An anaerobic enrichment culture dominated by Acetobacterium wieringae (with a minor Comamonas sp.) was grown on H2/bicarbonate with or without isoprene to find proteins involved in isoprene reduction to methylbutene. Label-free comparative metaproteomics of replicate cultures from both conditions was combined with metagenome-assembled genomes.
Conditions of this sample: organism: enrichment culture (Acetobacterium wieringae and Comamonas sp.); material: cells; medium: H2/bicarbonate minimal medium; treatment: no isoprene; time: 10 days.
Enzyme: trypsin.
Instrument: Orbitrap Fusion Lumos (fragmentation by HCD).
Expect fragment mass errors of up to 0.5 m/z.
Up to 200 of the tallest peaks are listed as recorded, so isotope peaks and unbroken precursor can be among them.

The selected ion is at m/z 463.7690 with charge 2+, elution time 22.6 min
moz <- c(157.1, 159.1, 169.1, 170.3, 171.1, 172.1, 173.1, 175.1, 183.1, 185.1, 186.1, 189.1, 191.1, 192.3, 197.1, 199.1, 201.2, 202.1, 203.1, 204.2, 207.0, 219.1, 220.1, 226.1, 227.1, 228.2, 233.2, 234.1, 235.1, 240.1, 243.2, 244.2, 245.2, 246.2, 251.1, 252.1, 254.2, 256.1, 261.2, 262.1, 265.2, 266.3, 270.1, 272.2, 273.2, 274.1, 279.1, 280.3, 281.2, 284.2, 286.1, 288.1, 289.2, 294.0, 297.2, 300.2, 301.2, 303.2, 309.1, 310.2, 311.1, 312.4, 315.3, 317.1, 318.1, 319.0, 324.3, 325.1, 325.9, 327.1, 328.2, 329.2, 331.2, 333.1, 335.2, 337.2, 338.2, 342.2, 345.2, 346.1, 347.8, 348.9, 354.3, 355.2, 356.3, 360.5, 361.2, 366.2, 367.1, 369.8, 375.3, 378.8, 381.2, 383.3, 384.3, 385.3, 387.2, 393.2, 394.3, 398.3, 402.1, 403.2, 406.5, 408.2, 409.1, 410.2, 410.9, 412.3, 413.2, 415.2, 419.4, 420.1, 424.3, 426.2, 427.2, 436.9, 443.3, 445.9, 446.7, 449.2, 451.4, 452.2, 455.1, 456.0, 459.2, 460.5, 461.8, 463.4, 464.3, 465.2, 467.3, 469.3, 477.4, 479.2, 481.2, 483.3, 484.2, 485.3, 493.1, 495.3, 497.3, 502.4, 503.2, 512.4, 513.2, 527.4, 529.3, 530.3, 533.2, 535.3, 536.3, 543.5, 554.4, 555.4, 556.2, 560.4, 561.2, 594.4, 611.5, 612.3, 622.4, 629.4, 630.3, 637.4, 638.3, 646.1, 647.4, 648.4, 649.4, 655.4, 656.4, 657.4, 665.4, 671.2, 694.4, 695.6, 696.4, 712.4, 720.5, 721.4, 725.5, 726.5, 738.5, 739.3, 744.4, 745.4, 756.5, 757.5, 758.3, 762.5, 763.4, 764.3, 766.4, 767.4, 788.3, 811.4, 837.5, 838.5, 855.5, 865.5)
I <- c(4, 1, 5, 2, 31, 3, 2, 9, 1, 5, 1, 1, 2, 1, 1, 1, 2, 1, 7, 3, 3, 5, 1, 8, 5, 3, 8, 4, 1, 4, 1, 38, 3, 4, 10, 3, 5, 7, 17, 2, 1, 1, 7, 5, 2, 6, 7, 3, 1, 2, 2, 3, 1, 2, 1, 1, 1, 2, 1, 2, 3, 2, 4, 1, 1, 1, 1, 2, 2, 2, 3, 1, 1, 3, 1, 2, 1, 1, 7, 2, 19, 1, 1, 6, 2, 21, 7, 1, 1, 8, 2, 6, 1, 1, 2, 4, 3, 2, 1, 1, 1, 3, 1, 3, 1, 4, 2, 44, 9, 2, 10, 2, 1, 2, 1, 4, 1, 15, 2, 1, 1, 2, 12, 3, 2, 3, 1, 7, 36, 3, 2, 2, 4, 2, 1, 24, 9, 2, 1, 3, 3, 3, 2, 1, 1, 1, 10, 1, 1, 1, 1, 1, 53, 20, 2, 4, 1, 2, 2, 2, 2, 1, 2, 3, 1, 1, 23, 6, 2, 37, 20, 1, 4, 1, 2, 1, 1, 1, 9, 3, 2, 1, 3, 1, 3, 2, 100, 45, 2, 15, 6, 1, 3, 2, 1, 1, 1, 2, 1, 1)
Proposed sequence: AVTTAAPAPK
Posterior probability: 99%
Modified residues: none | Molecular formula: C41H71N11O13 | Precursor error: +0.2 ppm | Backbone bonds with an ion: 6 of 9 | Observed mass: 925.523 Da | Residues the ladder does not order: A1-V2, A8-K10
Fragment annotation: b2 171.1, y2-H2O 226.1, y2 or a3 244.2, b3-H2O 254.2, b3 272.2, y3 315.3, a4 345.2, b4-H2O 355.2, y4 412.3, y4 isotope 413.2, y9-H2O++ 419.4, b5-H2O 426.2, p-H2O++ 455.1, y5 483.3, y5 isotope 484.2, b6-H2O 497.3, y6 554.4, y6 isotope 555.4, b7-H2O 594.4, b7 612.3, y7 655.4, y7 isotope 656.4, b8-H2O 665.4, y8 756.5, y8 isotope 757.5, b9-H2O 762.5, b9-H2O isotope 763.4